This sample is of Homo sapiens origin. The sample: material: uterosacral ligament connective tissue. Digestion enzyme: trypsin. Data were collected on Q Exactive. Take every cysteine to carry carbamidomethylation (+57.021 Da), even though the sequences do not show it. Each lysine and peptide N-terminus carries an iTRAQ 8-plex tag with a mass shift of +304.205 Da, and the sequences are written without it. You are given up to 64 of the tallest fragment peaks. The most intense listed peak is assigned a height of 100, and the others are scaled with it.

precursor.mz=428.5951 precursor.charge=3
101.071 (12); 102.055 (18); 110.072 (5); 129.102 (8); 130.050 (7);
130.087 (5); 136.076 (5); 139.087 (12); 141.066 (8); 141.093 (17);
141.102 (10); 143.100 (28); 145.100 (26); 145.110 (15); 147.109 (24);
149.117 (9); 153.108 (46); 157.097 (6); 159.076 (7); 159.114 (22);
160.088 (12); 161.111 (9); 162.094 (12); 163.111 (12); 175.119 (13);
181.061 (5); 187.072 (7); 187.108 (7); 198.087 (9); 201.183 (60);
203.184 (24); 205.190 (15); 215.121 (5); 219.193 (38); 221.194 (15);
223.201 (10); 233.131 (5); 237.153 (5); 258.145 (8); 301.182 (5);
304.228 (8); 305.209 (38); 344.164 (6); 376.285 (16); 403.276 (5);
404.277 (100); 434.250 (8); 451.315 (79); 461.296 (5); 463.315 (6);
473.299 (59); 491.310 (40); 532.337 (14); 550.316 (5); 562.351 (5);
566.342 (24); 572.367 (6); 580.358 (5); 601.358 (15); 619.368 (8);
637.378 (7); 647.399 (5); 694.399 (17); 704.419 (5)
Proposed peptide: VSVGGEK
Est. probability: 99%
Theoretical neutral mass: 1282.7706 Da | Error: -5.6 ppm | Intensity explained: 39% | Bond coverage: 6 of 6 | Species: Homo sapiens
Ions assigned:
| m/z | ion |
|---|---|
| 102.055 | imm(E) |
| 305.209 | cleaved tag |
| 376.285 | a1 |
| 404.277 | b1 |
| 451.315 | y1 |
| 463.315 | a2 |
| 473.299 | b2-H2O |
| 491.310 | b2 |
| 562.351 | y2-H2O |
| 572.367 | b3-H2O |
| 580.358 | y2 |
| 619.368 | y3-H2O |
| 637.378 | y3 |
| 647.399 | b4 |
| 694.399 | y4 |
| 704.419 | b5 |